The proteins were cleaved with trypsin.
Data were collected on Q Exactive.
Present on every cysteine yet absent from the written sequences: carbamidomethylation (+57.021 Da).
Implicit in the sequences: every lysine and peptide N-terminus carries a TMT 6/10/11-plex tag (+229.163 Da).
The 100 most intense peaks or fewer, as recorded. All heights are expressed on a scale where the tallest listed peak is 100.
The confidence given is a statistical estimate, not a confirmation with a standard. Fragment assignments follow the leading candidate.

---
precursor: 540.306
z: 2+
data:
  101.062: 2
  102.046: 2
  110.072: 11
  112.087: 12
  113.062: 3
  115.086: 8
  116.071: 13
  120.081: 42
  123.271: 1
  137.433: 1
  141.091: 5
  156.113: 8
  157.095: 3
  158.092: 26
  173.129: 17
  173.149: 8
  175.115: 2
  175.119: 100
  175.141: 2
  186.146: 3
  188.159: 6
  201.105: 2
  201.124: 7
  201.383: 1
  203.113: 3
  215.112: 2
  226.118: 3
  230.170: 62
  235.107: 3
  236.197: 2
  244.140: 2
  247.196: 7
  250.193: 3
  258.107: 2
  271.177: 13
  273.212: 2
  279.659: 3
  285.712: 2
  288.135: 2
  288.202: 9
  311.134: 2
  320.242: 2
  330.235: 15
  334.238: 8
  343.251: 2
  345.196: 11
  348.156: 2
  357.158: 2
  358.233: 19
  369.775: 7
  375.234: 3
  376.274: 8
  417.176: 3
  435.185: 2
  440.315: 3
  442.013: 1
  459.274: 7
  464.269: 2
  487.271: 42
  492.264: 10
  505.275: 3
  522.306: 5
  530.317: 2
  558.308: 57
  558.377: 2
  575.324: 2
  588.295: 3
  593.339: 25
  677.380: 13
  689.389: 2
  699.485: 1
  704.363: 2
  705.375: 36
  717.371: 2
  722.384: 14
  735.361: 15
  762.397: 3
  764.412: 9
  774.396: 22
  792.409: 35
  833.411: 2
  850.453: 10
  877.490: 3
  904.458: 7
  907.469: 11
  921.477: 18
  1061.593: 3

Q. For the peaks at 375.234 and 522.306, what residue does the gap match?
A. The distance between the peaks is 147.072, which fits the residue mass of phenylalanine (F), 147.068.

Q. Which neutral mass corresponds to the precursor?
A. Computed: 1078.597 Da. Method: (m/z − 1.00728) × 2.

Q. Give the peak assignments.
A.
175.119	y1
230.170	cleaved tag
558.308	b3
120.081	Imm-F
487.271	b2
705.375	b4
792.409	b5
158.092	y1-NH3
593.339	y5
774.396	b5-H2O
358.233	b1
173.129	int(SI-CO)
330.235	a1
722.384	y6
271.177	y2-NH3
677.380	a4
112.087	Imm-R-NH3
764.412	a5
288.202	y2
459.274	a2
201.124	int(SI)
522.306	y4
375.234	y3
505.275	y4-NH3
235.107	int(FS)
348.156	int(EAF)
530.317	a3
435.185	int(EAFS)
575.324	y5-H2O

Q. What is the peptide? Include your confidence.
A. QEAFSIR [0.99]

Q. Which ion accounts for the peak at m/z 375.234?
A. The peak at m/z 375.234 is the ion y3, which here means the last 3 residues (SIR), charge 1+.